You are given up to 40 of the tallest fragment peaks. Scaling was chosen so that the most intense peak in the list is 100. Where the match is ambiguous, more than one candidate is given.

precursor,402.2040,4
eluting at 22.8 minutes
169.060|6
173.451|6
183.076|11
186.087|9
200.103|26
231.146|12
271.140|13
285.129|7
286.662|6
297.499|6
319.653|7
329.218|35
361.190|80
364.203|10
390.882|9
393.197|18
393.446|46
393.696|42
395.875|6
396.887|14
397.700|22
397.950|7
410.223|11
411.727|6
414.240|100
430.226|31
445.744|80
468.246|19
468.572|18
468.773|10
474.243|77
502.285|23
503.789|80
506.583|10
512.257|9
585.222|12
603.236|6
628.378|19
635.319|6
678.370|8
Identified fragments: 231.146 is y4^2, 410.223 is y7^2, 445.744 is y8^2, 297.499 is y8^3, 502.285 is y9^2, 364.203 is y10^3, 474.243 is y13^3, 512.257 is y14^3, 186.087 is b2, 603.236 is b6, 169.060 is b2-NH3, 585.222 is b6-H2O, 397.700 is parent-H2O^4, 397.950 is parent-NH3^4
Potential peptides:
  ANSQDSLASRDSARK (almost certain, 99%)
PTMs: none | Precursor error: +0.1 ppm | Share of listed intensity explained: 31% | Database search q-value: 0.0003 | Residues whose order the peaks leave open: S3-D5, S9-D11, S12-K15

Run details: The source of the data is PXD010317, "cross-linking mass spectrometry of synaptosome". Species of origin: Mus musculus. Experimental condition: run type: fraction series; strain: C57BL/6; material: hippocampus; extract: synaptosome fraction; treatment: DSSO cross-linking; fraction: SCX fraction 19. Enzymatic digestion was performed using trypsin. Instrument = LTQ Orbitrap Elite; fragmentation = CID.